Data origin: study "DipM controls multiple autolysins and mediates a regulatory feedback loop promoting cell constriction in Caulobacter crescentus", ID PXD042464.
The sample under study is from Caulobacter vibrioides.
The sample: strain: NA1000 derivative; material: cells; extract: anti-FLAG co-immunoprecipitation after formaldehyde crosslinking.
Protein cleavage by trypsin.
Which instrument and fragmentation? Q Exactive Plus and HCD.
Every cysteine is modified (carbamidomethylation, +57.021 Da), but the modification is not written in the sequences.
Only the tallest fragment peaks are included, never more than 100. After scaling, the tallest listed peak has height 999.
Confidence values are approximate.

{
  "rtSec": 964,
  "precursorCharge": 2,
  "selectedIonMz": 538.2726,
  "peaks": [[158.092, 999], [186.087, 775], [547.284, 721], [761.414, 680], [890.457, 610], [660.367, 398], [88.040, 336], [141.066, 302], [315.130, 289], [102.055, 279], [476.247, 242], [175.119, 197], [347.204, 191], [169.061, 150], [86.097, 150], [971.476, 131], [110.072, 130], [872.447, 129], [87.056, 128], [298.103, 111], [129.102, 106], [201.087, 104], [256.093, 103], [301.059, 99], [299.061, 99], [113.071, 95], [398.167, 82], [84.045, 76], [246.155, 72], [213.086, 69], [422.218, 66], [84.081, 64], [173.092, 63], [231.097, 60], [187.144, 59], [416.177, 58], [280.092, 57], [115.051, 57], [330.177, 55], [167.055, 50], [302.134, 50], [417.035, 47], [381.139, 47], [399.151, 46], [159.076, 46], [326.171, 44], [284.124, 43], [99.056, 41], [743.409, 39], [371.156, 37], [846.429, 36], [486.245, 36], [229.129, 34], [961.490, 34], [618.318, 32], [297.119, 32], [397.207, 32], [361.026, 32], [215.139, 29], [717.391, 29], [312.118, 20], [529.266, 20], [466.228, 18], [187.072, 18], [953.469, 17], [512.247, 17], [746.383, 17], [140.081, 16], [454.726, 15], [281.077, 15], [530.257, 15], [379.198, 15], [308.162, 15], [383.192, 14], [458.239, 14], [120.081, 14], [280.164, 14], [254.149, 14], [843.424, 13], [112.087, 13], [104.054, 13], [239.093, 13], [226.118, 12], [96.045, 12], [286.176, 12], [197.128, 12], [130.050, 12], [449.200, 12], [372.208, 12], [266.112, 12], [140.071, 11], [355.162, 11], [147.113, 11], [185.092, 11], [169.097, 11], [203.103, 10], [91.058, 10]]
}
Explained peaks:
mz,ion
158.092,a2
186.087,b2
547.284,y5
761.414,y7
890.457,y8
660.367,y6
315.130,b3
102.055,imm(E)
476.247,y4
175.119,y1
347.204,y3
169.061,b2-NH3
86.097,imm(L/I)
872.447,y8-H2O
87.056,a1
298.103,b3-NH3
201.087,AE internal
398.167,b4-H2O
84.045,imm(E-H2O)
246.155,y2
213.086,ET-H2O internal
173.092,TA internal
231.097,ET internal
187.144,TL-CO internal
416.177,b4
330.177,y3-NH3
302.134,AET internal
399.151,b4-NH3
284.124,AET-H2O internal
743.409,y7-H2O
229.129,y2-NH3
961.490,y9
297.119,b3-H2O
215.139,TL internal
529.266,b5
530.257,y5-NH3
458.239,y4-H2O
112.087,imm(R-NH3)
286.176,TLA internal
197.128,TL-H2O internal
372.208,y7-H2O^2
203.103,ET-CO internal
Match: NAETLAETAR - 99%
Modified residues: none; Molecular formula: C43H74N14O18; Bonds covered: 9 of 9; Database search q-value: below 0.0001; Source protein: Outer membrane efflux protein (CCNA_00849, A0A0H3C7Y7); Residues: 221-230; Precursor neutral mass: 1074.531 Da; Residues the ladder does not order: none